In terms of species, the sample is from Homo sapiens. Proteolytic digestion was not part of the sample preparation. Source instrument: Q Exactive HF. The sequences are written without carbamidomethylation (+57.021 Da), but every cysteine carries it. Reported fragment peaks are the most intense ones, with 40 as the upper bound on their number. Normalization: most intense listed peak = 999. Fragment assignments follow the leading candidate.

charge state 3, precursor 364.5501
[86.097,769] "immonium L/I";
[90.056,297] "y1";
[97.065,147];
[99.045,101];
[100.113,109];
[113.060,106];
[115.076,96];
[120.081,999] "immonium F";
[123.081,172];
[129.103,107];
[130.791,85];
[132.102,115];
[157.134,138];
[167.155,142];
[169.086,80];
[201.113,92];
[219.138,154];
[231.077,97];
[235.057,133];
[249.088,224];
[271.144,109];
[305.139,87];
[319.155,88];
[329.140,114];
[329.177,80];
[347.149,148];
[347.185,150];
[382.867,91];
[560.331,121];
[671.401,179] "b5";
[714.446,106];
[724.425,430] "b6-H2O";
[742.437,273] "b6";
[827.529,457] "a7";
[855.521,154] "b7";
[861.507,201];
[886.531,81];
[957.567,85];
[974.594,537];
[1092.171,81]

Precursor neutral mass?
That works out to 1090.628 Da: (m/z − 1.00728) × 3.

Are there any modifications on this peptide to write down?
Modifications to report: none.

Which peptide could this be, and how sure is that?
RLWSKAIFA
Assignment confidence: very strong, 98%

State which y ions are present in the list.
y1.

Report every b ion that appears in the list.
b5, b6 and b7.

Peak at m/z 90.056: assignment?
m/z 90.056 is assigned as y1, that is, the last residue (A), charge 1+.

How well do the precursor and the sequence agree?
By calculation the m/z is 364.5502, which means an error of -0.3 ppm.